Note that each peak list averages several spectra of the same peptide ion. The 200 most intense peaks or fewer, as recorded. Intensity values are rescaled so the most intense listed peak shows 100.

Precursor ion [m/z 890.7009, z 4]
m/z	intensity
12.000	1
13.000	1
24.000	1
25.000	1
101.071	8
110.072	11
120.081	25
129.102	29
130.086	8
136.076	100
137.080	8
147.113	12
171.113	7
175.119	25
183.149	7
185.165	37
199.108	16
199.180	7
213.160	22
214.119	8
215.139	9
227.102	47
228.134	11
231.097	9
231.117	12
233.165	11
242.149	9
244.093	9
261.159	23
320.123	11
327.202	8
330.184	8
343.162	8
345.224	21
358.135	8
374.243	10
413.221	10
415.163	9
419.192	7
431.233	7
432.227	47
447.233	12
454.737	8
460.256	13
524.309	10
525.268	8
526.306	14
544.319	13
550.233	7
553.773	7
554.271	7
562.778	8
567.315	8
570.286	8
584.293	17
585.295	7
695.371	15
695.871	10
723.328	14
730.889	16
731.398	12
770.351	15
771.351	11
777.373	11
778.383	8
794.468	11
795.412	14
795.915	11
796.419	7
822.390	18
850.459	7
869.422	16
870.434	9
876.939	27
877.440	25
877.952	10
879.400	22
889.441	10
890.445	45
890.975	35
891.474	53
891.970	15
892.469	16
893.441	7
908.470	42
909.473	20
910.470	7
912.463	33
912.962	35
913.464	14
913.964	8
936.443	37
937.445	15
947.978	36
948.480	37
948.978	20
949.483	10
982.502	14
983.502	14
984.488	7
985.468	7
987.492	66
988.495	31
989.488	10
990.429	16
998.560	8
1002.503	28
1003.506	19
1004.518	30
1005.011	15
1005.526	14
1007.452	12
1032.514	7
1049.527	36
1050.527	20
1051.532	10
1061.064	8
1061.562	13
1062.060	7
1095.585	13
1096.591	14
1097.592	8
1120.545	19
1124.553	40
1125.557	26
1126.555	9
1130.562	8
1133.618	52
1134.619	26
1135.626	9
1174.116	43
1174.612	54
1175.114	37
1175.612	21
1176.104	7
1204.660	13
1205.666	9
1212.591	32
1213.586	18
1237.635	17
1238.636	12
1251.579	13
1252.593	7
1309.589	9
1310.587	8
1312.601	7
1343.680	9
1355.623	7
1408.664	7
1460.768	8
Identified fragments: 175.119 [y1]; 447.233 [y4]; 584.293 [y5]; 908.470 [y8]; 454.737 [y8 2+]; 1133.618 [y10]; 567.315 [y10 2+]; 1204.660 [y11]; 695.371 [y13 2+]; 1460.768 [y14]; 730.889 [y14 2+]; 795.412 [y15 2+]; 876.939 [y16 2+]; 912.463 [y17 2+]; 947.978 [y18 2+]; 1004.518 [y19 2+]; 1061.064 [y20 2+]; 1174.116 [y22 2+]; 723.328 [b7]; 822.390 [b8]; 1032.514 [b10-H2O]; 244.093 [internal-ADG]; 524.309 [internal-PELLA]; 101.071 [Q immonium]; 110.072 [H immonium]; 136.076 [Y immonium]; 137.080 [Y immonium M+1]; 585.295 [y5 M+1]; 695.871 [y13 2+ M+1]; 731.398 [y14 2+ M+1]; 795.915 [y15 2+ M+1]; 796.419 [y15 2+ M+2]; 877.440 [y16 2+ M+1]; 877.952 [y16 2+ M+2]; 909.473 [y8 M+1]; 910.470 [y8 M+2]; 912.962 [y17 2+ M+1]; 913.464 [y17 2+ M+2]; 913.964 [y17 2+ M+3]; 948.480 [y18 2+ M+1]; 948.978 [y18 2+ M+2]; 949.483 [y18 2+ M+3]; 1005.011 [y19 2+ M+1]; 1005.526 [y19 2+ M+2]; 1061.562 [y20 2+ M+1]; 1062.060 [y20 2+ M+2]; 1134.619 [y10 M+1]; 1135.626 [y10 M+2]; 1174.612 [y22 2+ M+1]; 1175.114 [y22 2+ M+2]; 1175.612 [y22 2+ M+3]; 1205.666 [y11 M+1]
Possible peptides:
#1 KTADGSYVN[Deamidated]LYPELLAAYEAGQAPKPNIHGNTR 99%
Formula: C158H243N43O51
Calculated monoisotopic mass: 3558.7743 Da
Intensity explained: 41%
Cleavages seen: 17 of 32
Residues whose order the peaks leave open: K1-Y7, N9-Y11, P12-E13, G21-Q22, P24-K25, P26-I28, G30-T32

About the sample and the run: This sample is of Escherichia coli origin. Fragmentation by HCD.